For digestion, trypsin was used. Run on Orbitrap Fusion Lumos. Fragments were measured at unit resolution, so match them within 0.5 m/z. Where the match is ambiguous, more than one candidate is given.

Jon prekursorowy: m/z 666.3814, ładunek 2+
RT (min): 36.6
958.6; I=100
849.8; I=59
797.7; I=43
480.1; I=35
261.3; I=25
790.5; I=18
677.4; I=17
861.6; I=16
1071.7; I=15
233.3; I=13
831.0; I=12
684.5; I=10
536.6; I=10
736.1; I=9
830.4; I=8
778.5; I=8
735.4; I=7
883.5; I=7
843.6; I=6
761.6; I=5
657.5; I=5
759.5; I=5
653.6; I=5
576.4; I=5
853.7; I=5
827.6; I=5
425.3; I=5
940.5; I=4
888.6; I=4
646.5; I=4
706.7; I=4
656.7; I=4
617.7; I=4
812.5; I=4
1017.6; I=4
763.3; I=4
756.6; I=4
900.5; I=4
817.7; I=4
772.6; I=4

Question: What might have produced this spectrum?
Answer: FLLPAITAETGAK (prob. 99%)

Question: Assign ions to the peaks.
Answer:
m/z 958.6: y10
m/z 480.1: y10(2+)
m/z 261.3: b2
m/z 790.5: y8
m/z 677.4: y7
m/z 861.6: y9
m/z 1071.7: y11
m/z 233.3: a2
m/z 536.6: y11(2+)
m/z 843.6: y9-H2O
m/z 657.5: precursor-H2O(2+)
m/z 576.4: y6
m/z 827.6: b8
m/z 940.5: y10-H2O
m/z 756.6: b7
m/z 772.6: y8-H2O

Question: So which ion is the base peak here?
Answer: Ion: y10. m/z: 958.6. Corresponds to the last 10 residues (PAITAETGAK), charge 1+.

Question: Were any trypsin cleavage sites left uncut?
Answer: The peptide contains none.